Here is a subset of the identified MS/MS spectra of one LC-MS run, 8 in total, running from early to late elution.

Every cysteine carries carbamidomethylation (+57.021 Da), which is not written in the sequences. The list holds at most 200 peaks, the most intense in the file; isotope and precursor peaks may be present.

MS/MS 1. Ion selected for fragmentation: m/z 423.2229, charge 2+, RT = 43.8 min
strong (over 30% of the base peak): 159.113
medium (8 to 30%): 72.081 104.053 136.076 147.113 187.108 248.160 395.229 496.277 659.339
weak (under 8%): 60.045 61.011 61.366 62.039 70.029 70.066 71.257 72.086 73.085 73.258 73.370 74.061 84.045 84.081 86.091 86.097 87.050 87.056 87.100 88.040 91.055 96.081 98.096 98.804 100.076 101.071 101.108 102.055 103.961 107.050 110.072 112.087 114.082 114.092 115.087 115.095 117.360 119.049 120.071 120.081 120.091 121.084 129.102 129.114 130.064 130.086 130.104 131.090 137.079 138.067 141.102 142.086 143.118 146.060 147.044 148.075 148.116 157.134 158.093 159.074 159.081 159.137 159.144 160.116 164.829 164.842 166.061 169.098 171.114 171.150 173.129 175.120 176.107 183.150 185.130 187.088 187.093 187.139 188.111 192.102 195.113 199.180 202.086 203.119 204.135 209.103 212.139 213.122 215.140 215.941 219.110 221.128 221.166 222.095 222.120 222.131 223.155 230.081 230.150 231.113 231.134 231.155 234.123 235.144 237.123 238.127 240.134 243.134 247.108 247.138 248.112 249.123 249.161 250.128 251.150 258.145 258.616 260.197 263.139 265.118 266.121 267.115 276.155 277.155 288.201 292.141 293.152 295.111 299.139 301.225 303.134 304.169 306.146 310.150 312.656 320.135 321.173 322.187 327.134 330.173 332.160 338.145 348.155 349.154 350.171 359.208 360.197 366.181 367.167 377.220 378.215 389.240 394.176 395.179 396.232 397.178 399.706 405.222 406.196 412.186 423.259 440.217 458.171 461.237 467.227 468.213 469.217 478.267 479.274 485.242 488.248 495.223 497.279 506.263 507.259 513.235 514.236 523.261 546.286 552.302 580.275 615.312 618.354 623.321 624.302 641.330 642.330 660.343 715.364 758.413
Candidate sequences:
1) SVYTFTK, 0.99
Precursor error: -2.2 ppm | Order taken from the database: none
Fragment ions: 159.113 a2; 659.339 y5; 136.076 imm. Y; 72.081 imm. V; 248.160 y2; 187.108 b2; 395.229 y3; 147.113 y1; 496.277 y4; 129.102 y1-H2O; 120.081 imm. F; 660.343 y5 M+1; 160.116 a2 M+1; 394.176 internal-YTF-H2O; 84.081 imm. K-NH3; 247.108 internal-YT-H2O; 265.118 internal-YT; 60.045 a1; 249.123 internal-TF; 130.086 y1-NH3; 230.150 y2-H2O; 221.128 internal-TF-CO; 641.330 y5-H2O; 249.161 y2 M+1; 237.123 internal-YT-CO; 396.232 y3 M+1; 497.279 y4 M+1; 513.235 internal-YTFT; 377.220 y3-H2O; 350.171 b3; 478.267 y4-H2O; 74.061 imm. T; 235.144 internal-VY-CO; 642.330 y5-H2O M+1; 412.186 internal-YTF; 395.179 internal-YTF-H2O M+1; 332.160 b3-H2O; 137.079 imm. Y M+1; 188.111 b2 M+1; 266.121 internal-YT M+1; 231.113 internal-TF-H2O; 330.173 y5²⁺; 101.108 imm. K; 248.112 internal-YT-H2O M+1; 73.085 imm. V M+1; 758.413 y6; 514.236 internal-YTFT M+1; 250.128 internal-TF M+1; 148.116 y1 M+1; 231.155 y2-H2O M+1; 238.127 internal-YT-CO M+1; 231.134 y2-NH3; 121.084 imm. F M+1; 263.139 internal-VY; 479.274 y4-H2O M+1; 169.098 b2-H2O; 131.090 y1-NH3 M+1; 580.275 b5-H2O

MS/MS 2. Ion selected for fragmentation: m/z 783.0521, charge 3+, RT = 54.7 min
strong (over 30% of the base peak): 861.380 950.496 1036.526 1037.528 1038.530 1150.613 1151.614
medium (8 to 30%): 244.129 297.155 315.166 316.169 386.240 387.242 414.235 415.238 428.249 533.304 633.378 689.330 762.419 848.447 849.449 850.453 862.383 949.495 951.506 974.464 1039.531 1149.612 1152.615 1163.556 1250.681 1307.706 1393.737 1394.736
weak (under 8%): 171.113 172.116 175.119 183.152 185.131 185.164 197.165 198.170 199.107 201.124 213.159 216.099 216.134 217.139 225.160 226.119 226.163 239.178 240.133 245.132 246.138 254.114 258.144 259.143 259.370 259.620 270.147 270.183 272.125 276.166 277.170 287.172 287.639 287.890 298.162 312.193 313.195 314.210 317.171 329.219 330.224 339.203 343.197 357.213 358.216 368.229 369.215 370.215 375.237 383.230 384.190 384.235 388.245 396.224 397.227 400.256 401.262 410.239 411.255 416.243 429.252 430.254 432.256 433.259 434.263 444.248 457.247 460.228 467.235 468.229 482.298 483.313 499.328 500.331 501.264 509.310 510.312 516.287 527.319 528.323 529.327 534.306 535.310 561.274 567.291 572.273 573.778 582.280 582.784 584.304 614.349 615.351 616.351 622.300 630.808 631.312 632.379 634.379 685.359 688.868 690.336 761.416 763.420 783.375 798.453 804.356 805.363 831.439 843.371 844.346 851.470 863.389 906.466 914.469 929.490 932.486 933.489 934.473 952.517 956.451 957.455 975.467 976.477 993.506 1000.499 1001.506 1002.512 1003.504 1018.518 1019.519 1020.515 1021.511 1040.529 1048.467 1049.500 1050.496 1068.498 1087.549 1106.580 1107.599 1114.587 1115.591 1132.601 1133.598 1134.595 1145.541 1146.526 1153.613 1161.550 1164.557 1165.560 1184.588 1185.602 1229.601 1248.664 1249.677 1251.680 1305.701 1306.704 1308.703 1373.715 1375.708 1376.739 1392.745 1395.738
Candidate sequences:
1) LVTAEEKYDNPLIGDGATNNGR, 0.90
Precursor error: -4.6 ppm | Order taken from the database: L1-V2, A4-N10, G16-A17, N19-G21
Fragment ions: 861.380 y9; 974.464 y10; 1163.556 b10; 689.330 y7; 862.383 y9 M+1; 1164.557 b10 M+1; 975.467 y10 M+1; 185.164 a2; 804.356 y8; 690.336 y7 M+1; 561.274 y5; 175.119 y1; 213.159 b2; 863.389 y9 M+2; 843.371 y9-H2O; 582.280 b10²⁺; 805.363 y8 M+1; 1184.588 y12; 1146.526 b10-NH3; 844.346 y9-NH3; 1087.549 y11; 630.808 b11²⁺; 1165.560 b10 M+2; 956.451 y10-H2O; 976.477 y10 M+2; 957.455 y10-H2O M+1; 631.312 b11²⁺ M+1; 460.228 y4; 622.300 b11-NH3²⁺; 1145.541 b10-H2O; 314.210 b3; 582.784 b10²⁺ M+1
Probable second peptide in the scan: AVSGVISTSEVTGVTR (2+, m/z 781.92): 171.113 b2; 258.144 b3; 276.166 y2; 315.166 b4; 375.237 y3; 414.235 b5; 432.256 y4; 527.319 b6; 533.304 y5; 614.349 b7; 761.416 y7; 848.447 y8; 949.495 y9; 1036.526 y10; 1149.612 y11; 1305.701 y13

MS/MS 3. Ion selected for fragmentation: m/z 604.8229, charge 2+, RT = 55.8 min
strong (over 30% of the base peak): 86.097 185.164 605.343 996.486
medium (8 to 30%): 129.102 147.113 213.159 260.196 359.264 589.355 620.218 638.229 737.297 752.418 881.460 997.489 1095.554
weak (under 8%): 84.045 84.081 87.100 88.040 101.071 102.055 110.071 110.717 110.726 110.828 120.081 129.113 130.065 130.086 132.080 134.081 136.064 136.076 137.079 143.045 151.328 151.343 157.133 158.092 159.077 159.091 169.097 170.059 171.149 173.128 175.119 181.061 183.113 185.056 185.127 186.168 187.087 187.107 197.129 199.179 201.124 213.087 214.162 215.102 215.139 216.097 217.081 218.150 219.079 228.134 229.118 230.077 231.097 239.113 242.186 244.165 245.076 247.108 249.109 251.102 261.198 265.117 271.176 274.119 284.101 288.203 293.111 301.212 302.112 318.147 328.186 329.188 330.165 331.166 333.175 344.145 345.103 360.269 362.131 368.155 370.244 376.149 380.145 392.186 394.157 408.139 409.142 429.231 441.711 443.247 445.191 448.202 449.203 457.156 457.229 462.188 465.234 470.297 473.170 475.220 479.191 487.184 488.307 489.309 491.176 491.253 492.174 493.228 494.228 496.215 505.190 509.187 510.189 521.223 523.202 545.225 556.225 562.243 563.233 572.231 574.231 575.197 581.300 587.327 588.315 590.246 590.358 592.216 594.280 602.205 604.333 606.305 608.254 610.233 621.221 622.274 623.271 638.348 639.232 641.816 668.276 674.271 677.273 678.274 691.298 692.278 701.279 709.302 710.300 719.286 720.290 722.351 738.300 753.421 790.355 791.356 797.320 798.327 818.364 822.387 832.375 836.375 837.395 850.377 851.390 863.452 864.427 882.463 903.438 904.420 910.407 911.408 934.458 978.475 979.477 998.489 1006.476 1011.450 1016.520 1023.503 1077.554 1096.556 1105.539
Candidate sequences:
1) LVDEYTEVIK, 0.99
Precursor error: -2.0 ppm | Order taken from the database: none
Fragment ions: 185.164 a2; 86.097 imm. L/I; 996.486 y8; 997.489 y8 M+1; 213.159 b2; 752.418 y6; 589.355 y5; 881.460 y7; 147.113 y1; 260.196 y2; 129.102 y1-H2O; 359.264 y3; 1095.554 y9; 245.076 internal-DE; 328.186 b3; 186.168 a2 M+1; 136.076 imm. Y; 408.139 internal-DEY; 330.165 internal-TEV; 84.081 imm. K-NH3; 488.307 y4; 509.187 internal-DEYT; 1096.556 y9 M+1; 130.086 y1-NH3; 882.463 y7 M+1; 753.421 y6 M+1; 394.157 internal-EYT; 376.149 internal-EYT-H2O; 493.228 internal-YTEV; 215.102 internal-VD; 87.100 imm. L/I M+1; 231.097 internal-TE; 978.475 y8-H2O; 217.081 internal-DE-CO; 344.145 internal-VDE; 590.358 y5 M+1; 863.452 y7-H2O; 214.162 b2 M+1; 265.117 internal-YT; 247.108 internal-YT-H2O; 850.377 b7; 979.477 y8-H2O M+1; 187.107 internal-VD-CO; 84.045 imm. E-H2O; 242.186 y2-H2O; 523.202 internal-EYTE; 229.118 internal-EV; 457.229 b4; 201.124 internal-EV-CO; 470.297 y4-H2O; 360.269 y3 M+1; 832.375 b7-H2O; 102.055 imm. E; 443.247 internal-TEVI; 409.142 internal-DEY M+1; 998.489 y8 M+2; 88.040 imm. D; 510.189 internal-DEYT M+1; 329.188 b3 M+1; 489.309 y4 M+1; 429.231 a4; 213.087 internal-TE-H2O; 864.427 y7-NH3; 261.198 y2 M+1; 293.111 internal-EY; 137.079 imm. Y M+1; 1077.554 y9-H2O; 331.166 internal-TEV M+1; 494.228 internal-YTEV M+1; 822.387 a7

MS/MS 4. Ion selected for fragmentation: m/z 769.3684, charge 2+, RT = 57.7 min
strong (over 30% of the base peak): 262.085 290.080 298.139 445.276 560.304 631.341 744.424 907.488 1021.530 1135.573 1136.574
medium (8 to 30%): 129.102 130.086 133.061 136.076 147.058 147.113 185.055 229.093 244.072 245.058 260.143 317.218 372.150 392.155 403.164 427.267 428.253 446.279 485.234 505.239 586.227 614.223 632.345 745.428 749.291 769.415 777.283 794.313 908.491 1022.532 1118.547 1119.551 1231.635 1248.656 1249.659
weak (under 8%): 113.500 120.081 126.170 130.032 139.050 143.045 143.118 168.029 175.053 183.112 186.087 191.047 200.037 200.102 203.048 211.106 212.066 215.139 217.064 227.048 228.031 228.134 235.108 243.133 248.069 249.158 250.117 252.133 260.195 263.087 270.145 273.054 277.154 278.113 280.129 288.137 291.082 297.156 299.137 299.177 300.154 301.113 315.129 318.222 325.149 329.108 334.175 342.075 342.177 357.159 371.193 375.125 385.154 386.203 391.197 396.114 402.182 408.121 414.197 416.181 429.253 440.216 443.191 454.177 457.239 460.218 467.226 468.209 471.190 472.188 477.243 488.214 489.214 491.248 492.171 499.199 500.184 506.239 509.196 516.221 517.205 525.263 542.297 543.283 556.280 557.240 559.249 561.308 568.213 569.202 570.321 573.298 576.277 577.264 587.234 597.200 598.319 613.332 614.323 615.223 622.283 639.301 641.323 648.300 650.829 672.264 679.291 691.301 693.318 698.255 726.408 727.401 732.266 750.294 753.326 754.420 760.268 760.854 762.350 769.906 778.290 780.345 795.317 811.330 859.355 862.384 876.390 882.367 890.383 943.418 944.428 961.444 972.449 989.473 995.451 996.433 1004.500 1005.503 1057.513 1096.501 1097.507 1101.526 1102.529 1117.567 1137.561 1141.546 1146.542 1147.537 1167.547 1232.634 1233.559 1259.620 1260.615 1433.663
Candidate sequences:
1) LEQATLEMMGSAEK, 0.90
Precursor error: +3.8 ppm | Order taken from the database: L1-E2, G10-E13
Fragment ions: 147.113 y1; 130.086 y1-NH3; 129.102 y1-H2O; 882.367 y8; 1096.501 y10; 215.139 a2; 753.326 y7; 1167.547 y11; 243.133 b2; 622.283 y6; 525.263 b5-H2O; 760.854 precursor-NH3²⁺; 995.451 y9; 648.300 y12²⁺; 491.248 y5; 639.301 y12-H2O²⁺; 1097.507 y10 M+1; 371.193 b3

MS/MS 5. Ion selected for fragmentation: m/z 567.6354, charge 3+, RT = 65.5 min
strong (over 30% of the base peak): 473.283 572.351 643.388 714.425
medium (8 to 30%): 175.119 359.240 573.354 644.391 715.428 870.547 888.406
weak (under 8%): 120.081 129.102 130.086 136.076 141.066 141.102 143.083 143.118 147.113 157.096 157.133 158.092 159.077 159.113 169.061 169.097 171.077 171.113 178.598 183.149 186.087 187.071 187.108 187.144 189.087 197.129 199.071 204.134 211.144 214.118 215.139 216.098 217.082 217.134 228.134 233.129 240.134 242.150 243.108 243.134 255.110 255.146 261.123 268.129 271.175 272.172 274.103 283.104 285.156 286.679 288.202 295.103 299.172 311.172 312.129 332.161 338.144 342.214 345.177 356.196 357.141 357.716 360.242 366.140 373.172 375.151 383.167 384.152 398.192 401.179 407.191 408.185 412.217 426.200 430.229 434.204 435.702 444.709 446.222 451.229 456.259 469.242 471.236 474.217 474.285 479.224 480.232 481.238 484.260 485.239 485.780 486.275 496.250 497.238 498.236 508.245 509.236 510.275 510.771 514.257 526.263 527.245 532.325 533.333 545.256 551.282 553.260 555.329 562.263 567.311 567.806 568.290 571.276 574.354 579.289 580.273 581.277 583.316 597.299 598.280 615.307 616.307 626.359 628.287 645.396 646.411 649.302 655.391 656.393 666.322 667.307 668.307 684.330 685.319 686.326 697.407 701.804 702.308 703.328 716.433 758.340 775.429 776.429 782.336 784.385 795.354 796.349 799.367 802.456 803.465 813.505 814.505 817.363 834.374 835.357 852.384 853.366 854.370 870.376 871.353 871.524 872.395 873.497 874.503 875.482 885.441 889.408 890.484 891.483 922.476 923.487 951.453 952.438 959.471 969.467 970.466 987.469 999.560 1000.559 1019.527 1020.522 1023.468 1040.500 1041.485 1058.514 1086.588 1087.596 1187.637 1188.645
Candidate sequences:
1) ANGGTLTSEGVAAVNALR, 0.99
Precursor error: -0.6 ppm | Order taken from the database: A1-N2, G4-T5, E9-G10
Fragment ions: 714.425 y7; 643.388 y6; 572.351 y5; 473.283 y4; 715.428 y7 M+1; 644.391 y6 M+1; 175.119 y1; 573.354 y5 M+1; 888.406 b10; 359.240 y3; 474.285 y4 M+1; 129.102 internal-GV-CO; 186.087 b2; 143.118 internal-VA-CO; 456.259 y4-NH3; 169.061 b2-NH3; 1086.588 y11; 597.299 b7-H2O; 274.103 internal-SEG; 215.139 internal-TL; 143.083 internal-AA; 288.202 y2; 598.280 b7-NH3; 716.433 y7 M+2; 496.250 b6-H2O; 497.238 b6-NH3; 171.113 internal-VA; 141.066 internal-GT-H2O; 217.082 internal-SE; 285.156 internal-AVN; 645.396 y6 M+2; 969.467 b11-H2O; 889.408 b10 M+1; 999.560 y10; 158.092 a2; 685.319 b8-NH3; 271.175 y2-NH3; 684.330 b8-H2O; 384.152 b5-NH3; 1187.637 y12; 1087.596 y11 M+1; 199.071 internal-SE-H2O; 157.096 internal-GV; 356.196 internal-AAVN; 615.307 b7; 987.469 b11; 514.257 b6; 299.172 internal-NAL; 228.134 internal-GVA; 970.466 b11-H2O M+1; 197.129 internal-TL-H2O; 286.679 y5²⁺; 189.087 internal-TS; 626.359 y6-NH3; 383.167 b5-H2O; 555.329 y5-NH3; 1000.559 y10 M+1; 375.151 internal-TSEG; 342.214 y3-NH3; 214.118 internal-VN; 1188.645 y12 M+1; 171.077 internal-TS-H2O; 187.144 internal-TL-CO; 242.150 internal-VAA; 1058.514 b12; 216.098 internal-GGT; 1040.500 b12-H2O; 401.179 b5; 574.354 y5 M+2; 283.104 b4-NH3; 243.108 b3; 187.071 internal-EG; 686.326 b8-NH3 M+1; 373.172 internal-SEGV; 357.716 y7²⁺; 159.077 internal-GT; 616.307 b7 M+1; 1041.485 b12-NH3; 498.236 b6-NH3 M+1; 360.242 y3 M+1

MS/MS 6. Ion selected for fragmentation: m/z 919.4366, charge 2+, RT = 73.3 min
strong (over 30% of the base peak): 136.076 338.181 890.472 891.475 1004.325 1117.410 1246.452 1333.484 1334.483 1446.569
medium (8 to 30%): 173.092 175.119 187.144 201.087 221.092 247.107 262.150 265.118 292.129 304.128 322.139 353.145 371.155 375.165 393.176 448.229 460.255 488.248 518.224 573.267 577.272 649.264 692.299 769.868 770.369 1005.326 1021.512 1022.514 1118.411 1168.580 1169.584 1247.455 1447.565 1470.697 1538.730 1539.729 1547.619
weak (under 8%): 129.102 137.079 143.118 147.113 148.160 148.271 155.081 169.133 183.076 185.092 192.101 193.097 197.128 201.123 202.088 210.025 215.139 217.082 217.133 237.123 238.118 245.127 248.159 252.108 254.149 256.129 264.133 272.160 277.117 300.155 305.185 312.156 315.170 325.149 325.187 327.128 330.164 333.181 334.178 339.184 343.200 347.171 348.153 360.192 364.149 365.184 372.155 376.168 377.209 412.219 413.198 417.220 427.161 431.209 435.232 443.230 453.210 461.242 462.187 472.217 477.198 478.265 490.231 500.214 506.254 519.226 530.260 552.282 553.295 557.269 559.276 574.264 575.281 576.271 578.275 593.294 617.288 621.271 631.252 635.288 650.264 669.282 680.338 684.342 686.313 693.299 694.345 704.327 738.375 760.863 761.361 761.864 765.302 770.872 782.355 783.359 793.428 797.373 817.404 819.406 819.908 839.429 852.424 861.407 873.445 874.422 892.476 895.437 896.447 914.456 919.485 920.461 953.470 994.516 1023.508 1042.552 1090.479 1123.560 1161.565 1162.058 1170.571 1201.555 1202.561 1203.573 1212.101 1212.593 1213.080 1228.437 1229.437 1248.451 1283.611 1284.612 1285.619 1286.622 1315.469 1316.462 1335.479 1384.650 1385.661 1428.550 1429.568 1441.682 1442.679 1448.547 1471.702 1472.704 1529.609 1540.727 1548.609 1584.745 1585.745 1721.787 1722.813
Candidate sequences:
1) EAVPGTDFMPLQVDYR, 0.90
Precursor error: -7.1 ppm | Order taken from the database: E1-A2, P10-L11
Fragment ions: 890.472 y7; 136.076 imm. Y; 338.181 y2; 891.475 y7 M+1; 371.155 internal-PGTD; 1538.730 y13; 770.369 y13²⁺ M+1; 769.868 y13²⁺; 1539.729 y13 M+1; 1021.512 y8; 201.087 b2; 1168.580 y9; 518.224 internal-PGTDF; 649.264 internal-PGTDFM; 1169.584 y9 M+1; 1022.514 y8 M+1; 175.119 y1; 173.092 a2; 1441.682 y12; 1283.611 y10; 770.872 y13²⁺ M+2; 1540.727 y13 M+2; 256.129 internal-PGT; 761.361 y13-NH3²⁺; 760.863 y13-H2O²⁺; 1284.612 y10 M+1; 453.210 y3; 339.184 y2 M+1; 1442.679 y12 M+1; 325.187 internal-AVPG; 892.476 y7 M+2; 183.076 b2-H2O; 552.282 y4; 680.338 y5; 1384.650 y11; 650.264 internal-PGTDFM M+1; 519.226 internal-PGTDF M+1; 254.149 internal-VPG; 553.295 internal-PLQVD; 238.118 internal-PGT-H2O; 137.079 imm. Y M+1; 873.445 y7-NH3; 1385.661 y11 M+1; 376.168 internal-FMP; 761.864 y13-NH3²⁺ M+1; 272.160 a3; 364.149 internal-TDF; 819.406 y14²⁺; 1285.619 y10 M+2; 202.088 b2 M+1; 819.908 y14²⁺ M+1; 300.155 b3
Probable second peptide in the scan: YGITGTTEVLHNPSYEVLFEEETK (3+, m/z 919.44): 147.113 y1; 221.092 b2; 248.159 y2; 334.178 b3; 593.294 b6; 635.288 y5; 694.345 b7; 782.355 y6; 895.437 y7; 1286.622 y10; 1470.697 y12; 1584.745 y13

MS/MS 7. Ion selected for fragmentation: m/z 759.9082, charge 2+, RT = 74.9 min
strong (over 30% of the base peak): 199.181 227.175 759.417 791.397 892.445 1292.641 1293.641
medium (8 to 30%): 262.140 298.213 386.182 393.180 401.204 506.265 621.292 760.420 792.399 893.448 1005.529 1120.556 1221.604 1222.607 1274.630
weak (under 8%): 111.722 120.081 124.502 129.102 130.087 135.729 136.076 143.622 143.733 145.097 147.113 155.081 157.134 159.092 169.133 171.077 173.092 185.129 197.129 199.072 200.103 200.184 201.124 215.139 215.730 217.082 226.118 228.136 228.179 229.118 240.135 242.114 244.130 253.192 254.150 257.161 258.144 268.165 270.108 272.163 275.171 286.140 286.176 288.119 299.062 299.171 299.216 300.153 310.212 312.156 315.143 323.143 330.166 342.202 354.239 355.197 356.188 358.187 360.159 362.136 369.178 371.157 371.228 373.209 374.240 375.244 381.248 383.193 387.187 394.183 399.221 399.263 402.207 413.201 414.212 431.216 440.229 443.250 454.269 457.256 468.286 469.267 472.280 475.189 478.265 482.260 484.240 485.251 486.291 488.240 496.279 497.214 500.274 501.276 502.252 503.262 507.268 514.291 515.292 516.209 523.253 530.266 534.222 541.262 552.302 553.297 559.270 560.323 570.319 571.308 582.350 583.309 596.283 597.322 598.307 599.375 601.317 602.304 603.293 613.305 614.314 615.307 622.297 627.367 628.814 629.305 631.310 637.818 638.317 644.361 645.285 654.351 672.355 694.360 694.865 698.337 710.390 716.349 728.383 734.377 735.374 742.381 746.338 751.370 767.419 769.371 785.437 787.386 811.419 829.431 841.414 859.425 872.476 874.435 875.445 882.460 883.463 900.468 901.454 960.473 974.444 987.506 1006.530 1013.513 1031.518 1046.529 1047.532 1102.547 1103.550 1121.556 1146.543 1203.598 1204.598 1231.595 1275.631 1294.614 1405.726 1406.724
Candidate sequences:
1) IIATDLTGLDLMDK, 0.99
Precursor error: +0.5 ppm | Order taken from the database: none
Fragment ions: 199.181 a2; 1292.641 y12; 227.175 b2; 892.445 y8; 791.397 y7; 1293.641 y12 M+1; 1221.604 y11; 1120.556 y10; 1005.529 y9; 506.265 y4; 621.292 y5; 298.213 b3; 1222.607 y11 M+1; 893.448 y8 M+1; 393.180 y3; 262.140 y2; 1274.630 y12-H2O; 401.204 internal-IATD; 792.399 y7 M+1; 288.119 internal-ATD; 1121.556 y10 M+1; 1006.530 y9 M+1; 514.291 b5; 387.187 internal-DLTG; 734.377 y6; 200.184 a2 M+1; 270.108 internal-ATD-H2O; 637.818 y12-H2O²⁺; 147.113 y1; 1275.631 y12-H2O M+1; 173.092 internal-AT; 1405.726 y13; 185.129 internal-IA; 330.166 internal-TDL; 496.279 b5-H2O; 228.179 b2 M+1; 129.102 y1-H2O; 622.297 y5 M+1; 507.268 y4 M+1; 286.140 internal-GLD; 229.118 internal-DL; 638.317 y12-H2O²⁺ M+1; 201.124 internal-DL-CO; 130.087 y1-NH3; 1406.724 y13 M+1; 874.435 y8-H2O; 157.134 internal-IA-CO; 1203.598 y11-H2O; 145.097 internal-AT-CO; 155.081 internal-AT-H2O; 694.360 y13-H2O²⁺; 268.165 internal-IAT-H2O; 286.176 internal-IAT; 431.216 internal-TDLT; 486.291 a5; 217.082 internal-TD; 735.374 y6 M+1; 342.202 internal-LDL; 381.248 b4-H2O; 312.156 internal-TDL-H2O; 399.263 b4; 399.221 internal-GLDL; 215.139 internal-LT; 244.130 y2-H2O; 394.183 y3 M+1; 694.865 y13-H2O²⁺ M+1; 1102.547 y10-H2O; 197.129 internal-LT-H2O; 602.304 y11-H2O²⁺; 360.159 internal-DLM; 299.216 b3 M+1; 254.150 internal-LTG-H2O; 1204.598 y11-H2O M+1; 627.367 b6; 402.207 internal-IATD M+1; 475.189 internal-DLMD; 1103.550 y10-H2O M+1; 785.437 b8; 272.163 internal-LTG; 515.292 b5 M+1; 875.445 y8-H2O M+1; 599.375 a6; 199.072 internal-TD-H2O

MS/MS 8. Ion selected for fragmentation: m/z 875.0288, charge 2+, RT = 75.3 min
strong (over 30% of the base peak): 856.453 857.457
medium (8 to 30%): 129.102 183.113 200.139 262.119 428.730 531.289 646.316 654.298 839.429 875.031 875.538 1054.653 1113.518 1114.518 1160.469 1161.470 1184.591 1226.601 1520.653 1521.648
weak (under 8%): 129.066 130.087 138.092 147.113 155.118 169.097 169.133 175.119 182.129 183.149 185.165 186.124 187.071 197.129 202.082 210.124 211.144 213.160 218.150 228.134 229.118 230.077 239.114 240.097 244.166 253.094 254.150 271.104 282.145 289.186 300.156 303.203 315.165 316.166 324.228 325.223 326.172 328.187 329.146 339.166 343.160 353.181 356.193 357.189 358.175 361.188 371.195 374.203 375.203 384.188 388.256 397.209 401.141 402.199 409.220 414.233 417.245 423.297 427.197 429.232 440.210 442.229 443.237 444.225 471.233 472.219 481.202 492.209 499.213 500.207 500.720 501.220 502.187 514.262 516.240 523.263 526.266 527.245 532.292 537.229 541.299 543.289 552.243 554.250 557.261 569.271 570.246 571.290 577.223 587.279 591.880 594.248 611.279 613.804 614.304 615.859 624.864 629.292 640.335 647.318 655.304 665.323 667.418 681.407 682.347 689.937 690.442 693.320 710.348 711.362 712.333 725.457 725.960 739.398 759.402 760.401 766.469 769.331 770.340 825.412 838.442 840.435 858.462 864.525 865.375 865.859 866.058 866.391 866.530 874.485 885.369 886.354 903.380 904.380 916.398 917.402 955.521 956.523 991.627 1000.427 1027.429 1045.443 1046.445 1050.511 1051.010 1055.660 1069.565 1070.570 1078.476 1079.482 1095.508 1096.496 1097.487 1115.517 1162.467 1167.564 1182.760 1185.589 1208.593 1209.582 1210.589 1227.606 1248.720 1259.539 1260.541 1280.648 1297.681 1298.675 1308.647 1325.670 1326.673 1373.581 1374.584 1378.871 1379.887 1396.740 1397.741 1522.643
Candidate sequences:
1) EGIAPVKPILTELVAAK, 0.90
Precursor error: -1.0 ppm | Order taken from the database: E1-G2, P5-V6, P8-E12
Fragment ions: 875.031 precursor²⁺; 875.538 precursor²⁺ M+1; 200.139 y2-H2O; 1054.653 y10; 129.102 y1-H2O; 689.937 y13²⁺; 147.113 y1; 1378.871 y13; 300.156 b3; 289.186 y3; 1055.660 y10 M+1; 218.150 y2; 624.864 b12²⁺; 725.457 y14²⁺; 591.880 y11²⁺; 130.087 y1-NH3; 282.145 b3-H2O; 690.442 y13²⁺ M+1; 371.195 b4; 615.859 b12-H2O²⁺; 1248.720 b12; 187.071 b2; 681.407 b13²⁺; 725.960 y14²⁺ M+1; 388.256 y4; 353.181 b4-H2O
Probable second peptide in the scan: GGSSLNASNDPLIVIDNVPIDNNGVK (3+, m/z 874.78): 202.082 b3; 303.203 y3; 402.199 b5; 417.245 y4; 516.240 b6; 531.289 y5; 587.279 b7; 646.316 y6; 759.402 y7; 856.453 y8; 903.380 b10; 955.521 y9; 1069.565 y10; 1113.518 b12; 1184.591 y11; 1226.601 b13; 1297.681 y12; 1325.670 b14; 1396.740 y13

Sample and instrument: The sample was taken from Segatella baroniae B14. Conditions of this sample: strain: B14; material: cells; medium: M2-B. Enzyme: trypsin. The measurements used Q Exactive HF as the mass spectrometer and HCD for fragmentation.